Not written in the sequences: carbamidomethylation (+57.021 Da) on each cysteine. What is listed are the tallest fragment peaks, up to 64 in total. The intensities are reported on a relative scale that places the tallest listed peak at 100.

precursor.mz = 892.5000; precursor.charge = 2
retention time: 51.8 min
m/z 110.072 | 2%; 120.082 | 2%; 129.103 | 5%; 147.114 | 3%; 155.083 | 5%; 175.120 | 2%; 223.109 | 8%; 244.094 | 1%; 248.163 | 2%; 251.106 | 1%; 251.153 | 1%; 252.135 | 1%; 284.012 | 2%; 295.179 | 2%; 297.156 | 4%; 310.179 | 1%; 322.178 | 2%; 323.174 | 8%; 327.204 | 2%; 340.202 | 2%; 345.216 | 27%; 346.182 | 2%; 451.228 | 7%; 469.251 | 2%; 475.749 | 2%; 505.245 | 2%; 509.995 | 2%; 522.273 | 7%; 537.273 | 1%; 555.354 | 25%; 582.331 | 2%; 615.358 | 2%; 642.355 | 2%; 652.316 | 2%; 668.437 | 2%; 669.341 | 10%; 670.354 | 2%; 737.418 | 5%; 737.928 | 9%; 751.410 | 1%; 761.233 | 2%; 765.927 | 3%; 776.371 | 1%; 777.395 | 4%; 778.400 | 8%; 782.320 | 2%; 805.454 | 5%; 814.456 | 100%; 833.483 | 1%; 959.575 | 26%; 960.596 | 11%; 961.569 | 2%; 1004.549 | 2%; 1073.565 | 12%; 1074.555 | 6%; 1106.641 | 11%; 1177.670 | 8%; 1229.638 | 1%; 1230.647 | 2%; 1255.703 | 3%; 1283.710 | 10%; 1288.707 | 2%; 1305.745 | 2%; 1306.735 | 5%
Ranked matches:
#1 GVPGPAQAFPGHLPLPTK [very strong]
Modifications: none
Chemical formula: C84H130N22O21
Theoretical neutral mass: 1782.9781 Da
Error: +4.1 ppm
Bond coverage: 12 of 17
Protein: Myosin light chain kinase 3 (MYLK3, Q32MK0)
Assigned peaks: {"110.072": "imm. H", "120.082": "imm. F", "129.103": "a2", "147.114": "y1", "155.083": "int PG", "248.163": "y2", "251.153": "int HL", "252.135": "int PGP", "297.156": "int PAQ", "323.174": "int PGPA", "327.204": "y3-H2O", "345.216": "y3", "522.273": "int PGPAQA", "555.354": "y5", "668.437": "y6", "737.418": "y14^2", "765.927": "y15^2", "805.454": "y16-H2O^2", "814.456": "y16^2", "959.575": "y9", "1106.641": "y10", "1177.670": "y11", "1229.638": "b13", "1230.647": "b13+i", "1288.707": "y12-NH3", "1305.745": "y12"}

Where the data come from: The specimen is from Homo sapiens. Fragment ions were generated by HCD.